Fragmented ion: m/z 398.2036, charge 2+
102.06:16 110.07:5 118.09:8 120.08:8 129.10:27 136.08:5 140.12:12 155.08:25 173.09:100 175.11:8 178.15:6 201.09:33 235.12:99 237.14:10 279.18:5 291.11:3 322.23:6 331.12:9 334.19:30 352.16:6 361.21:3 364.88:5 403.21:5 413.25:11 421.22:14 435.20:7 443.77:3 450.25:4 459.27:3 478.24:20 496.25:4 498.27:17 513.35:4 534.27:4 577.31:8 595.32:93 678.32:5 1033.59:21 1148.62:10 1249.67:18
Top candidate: AEPHVSGV
Confidence: near certain
Modified residues: none
Chemical formula: C34H54N10O12
Monoisotopic mass: 794.3923 Da
Mass error: +0.5 ppm
Backbone bonds with an ion: 6 of 7
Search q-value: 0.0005
From protein: Transcription intermediary factor 1-beta (TRIM28, Q13263)
Residues: 461-468
Organism: Homo sapiens
Fragment annotation: 118.09 y1; 175.11 y2; 361.21 y4; 498.27 y5; 595.32 y6; 201.09 b2; 435.20 b4; 534.27 b5; 678.32 b7; 577.31 y6-H2O; 173.09 a2; 235.12 int. PH; 237.14 int. HV; 334.19 int. PHV; 421.22 int. PHVS; 478.24 int. PHVSG; 102.06 Imm-E; 110.07 Imm-H

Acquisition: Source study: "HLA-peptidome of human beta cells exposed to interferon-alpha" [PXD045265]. Origin (species): Homo sapiens. Experimental condition: strain: ECN90 beta-cell line; material: pancreatic beta cells; treatment: interferon-alpha; fraction: even HPLC fractions pool. Which protease was used? None; the peptides were measured undigested. The measurements were made on Q Exactive HF.